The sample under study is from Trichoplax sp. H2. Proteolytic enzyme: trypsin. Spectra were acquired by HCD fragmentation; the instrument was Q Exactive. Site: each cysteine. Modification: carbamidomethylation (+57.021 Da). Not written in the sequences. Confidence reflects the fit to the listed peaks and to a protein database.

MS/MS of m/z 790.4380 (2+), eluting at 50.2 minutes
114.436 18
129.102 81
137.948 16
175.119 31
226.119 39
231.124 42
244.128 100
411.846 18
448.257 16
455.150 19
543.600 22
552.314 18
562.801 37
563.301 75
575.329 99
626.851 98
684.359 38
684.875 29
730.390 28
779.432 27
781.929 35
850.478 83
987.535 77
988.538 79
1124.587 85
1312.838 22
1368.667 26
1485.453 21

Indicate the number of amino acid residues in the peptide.
13 residues.

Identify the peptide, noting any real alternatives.
- VIDKHHAQVIYTR: very high, 99%

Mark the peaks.
* 244.128 = DK internal
* 575.329 = b5-H2O
* 626.851 = y10++
* 1124.587 = y9
* 850.478 = y7
* 988.538 = y8 M+1
* 987.535 = y8
* 684.359 = y11++
* 562.801 = y9++
* 781.929 = p-NH3++
* 175.119 = y1
* 730.390 = b6
* 779.432 = y6
* 552.314 = y4

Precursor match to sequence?
Taking 790.4388 as the calculated m/z, the error equals -1.0 ppm.

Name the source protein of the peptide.
40S ribosomal protein S25 (TRIADDRAFT_35174, B3RIJ0, Trichoplax adhaerens), residues 92 to 104 (shared; other genes: 1).

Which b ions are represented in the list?
b6.

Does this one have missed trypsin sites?
1, C-terminal to K4.